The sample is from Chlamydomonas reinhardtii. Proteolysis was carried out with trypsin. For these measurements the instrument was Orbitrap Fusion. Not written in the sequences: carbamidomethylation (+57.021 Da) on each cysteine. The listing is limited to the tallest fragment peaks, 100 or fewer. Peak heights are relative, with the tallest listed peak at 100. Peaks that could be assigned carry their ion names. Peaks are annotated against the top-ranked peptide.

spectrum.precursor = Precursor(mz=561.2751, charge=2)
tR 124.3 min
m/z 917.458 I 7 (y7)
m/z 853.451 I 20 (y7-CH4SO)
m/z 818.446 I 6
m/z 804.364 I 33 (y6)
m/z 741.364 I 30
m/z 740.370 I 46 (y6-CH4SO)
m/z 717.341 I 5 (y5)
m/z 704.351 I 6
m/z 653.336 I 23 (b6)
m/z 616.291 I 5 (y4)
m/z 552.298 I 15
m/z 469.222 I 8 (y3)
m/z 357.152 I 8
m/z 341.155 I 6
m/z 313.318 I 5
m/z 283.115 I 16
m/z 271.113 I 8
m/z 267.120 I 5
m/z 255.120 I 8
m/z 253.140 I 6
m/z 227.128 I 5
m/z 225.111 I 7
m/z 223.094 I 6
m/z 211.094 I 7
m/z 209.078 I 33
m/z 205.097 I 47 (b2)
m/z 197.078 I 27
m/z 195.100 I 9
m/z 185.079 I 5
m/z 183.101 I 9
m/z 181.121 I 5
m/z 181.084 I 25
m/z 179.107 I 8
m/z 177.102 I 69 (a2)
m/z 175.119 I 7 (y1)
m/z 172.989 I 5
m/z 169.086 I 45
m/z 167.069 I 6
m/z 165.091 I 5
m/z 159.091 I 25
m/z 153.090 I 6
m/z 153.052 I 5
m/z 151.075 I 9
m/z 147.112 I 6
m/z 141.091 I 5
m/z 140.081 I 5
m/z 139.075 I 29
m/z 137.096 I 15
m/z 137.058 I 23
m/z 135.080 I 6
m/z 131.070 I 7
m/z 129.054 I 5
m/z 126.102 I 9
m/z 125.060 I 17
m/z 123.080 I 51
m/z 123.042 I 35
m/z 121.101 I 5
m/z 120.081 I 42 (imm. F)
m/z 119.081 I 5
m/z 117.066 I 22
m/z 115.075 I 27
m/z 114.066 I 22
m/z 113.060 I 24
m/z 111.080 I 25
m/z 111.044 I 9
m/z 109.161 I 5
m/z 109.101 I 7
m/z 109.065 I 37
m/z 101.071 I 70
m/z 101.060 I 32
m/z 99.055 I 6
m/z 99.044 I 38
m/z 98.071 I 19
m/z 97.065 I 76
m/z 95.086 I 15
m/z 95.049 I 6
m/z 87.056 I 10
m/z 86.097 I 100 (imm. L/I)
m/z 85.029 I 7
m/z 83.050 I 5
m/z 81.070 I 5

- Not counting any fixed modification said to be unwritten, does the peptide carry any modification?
  Yes. Present: oxidation on M8.

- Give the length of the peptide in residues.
  The peptide is 9 residues long.

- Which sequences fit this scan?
  GFLSTFFM[Oxidation]R [99%]

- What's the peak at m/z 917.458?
  m/z 917.458 is labelled y7, which refers to the last 7 residues (LSTFFMR), charge 1+.

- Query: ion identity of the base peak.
  m/z 86.097 corresponds to imm. L/I, i.e. the immonium ion of leucine or isoleucine.

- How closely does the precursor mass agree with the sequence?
  The calculated m/z equals 561.2761; accordingly, the error equals -1.7 ppm.